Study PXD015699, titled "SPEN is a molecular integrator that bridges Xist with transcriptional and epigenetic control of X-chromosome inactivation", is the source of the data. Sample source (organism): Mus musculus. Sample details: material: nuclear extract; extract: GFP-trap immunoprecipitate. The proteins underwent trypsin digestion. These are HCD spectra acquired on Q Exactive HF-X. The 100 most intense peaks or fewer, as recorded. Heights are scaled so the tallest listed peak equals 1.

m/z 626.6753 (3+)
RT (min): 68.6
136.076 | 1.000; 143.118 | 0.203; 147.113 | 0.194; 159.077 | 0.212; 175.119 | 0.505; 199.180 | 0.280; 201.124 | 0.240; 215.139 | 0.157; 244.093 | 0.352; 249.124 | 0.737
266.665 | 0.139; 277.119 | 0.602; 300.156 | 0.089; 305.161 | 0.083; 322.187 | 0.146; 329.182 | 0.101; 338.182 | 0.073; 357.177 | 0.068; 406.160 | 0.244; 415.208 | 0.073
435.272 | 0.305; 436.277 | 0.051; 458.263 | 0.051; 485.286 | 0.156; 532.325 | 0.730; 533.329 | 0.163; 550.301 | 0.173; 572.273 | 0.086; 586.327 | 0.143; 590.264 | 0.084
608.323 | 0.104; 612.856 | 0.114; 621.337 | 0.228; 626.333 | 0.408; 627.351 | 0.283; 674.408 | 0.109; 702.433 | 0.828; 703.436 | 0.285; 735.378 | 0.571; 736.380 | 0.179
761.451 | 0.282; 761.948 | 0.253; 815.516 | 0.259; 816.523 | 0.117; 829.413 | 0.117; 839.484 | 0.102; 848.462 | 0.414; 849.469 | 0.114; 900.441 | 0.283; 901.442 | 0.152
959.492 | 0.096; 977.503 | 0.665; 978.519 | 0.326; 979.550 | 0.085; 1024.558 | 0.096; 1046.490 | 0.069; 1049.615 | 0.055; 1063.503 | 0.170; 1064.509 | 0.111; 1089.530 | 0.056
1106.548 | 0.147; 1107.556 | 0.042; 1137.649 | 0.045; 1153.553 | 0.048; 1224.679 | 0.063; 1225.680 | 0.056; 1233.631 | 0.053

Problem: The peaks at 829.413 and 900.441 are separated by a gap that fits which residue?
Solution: The residue matching the gap of 71.028 is alanine (A), residue mass 71.037.

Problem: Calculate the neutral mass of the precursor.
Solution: Multiplying (m/z − 1.00728) by 3 gives a neutral mass of 1877.004 Da.

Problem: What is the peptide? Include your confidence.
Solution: KETVQNEAYLGLPIFR
Reliability: 99%
Other possibilities: none

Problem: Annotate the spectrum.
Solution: immonium Y (136.08) | y1 (175.12) | y4^2 (266.67) | y2-NH3 (305.16) | y2 (322.19) | int. TVQ (329.18) | b7^2 (415.21) | y3 (435.27) | y3+i (436.28) | b4 (458.26) | y4 (532.33) | y4+i (533.33) | b5 (586.33) | y6 (702.43) | y6+i (703.44) | y7 (815.52) | y7+i (816.52) | b7 (829.41) | b8 (900.44) | b8+i (901.44) | b9-NH3 (1046.49) | y9 (1049.62) | b9 (1063.50) | b9+i (1064.51) | b11 (1233.63)
Probably mixed in: FEELNADLFR (2+), giving b2 (277.12) | b3 (406.16) | y4 (550.30) | y5 (621.34) | y6 (735.38) | y7 (848.46) | y8 (977.50) | y9 (1106.55)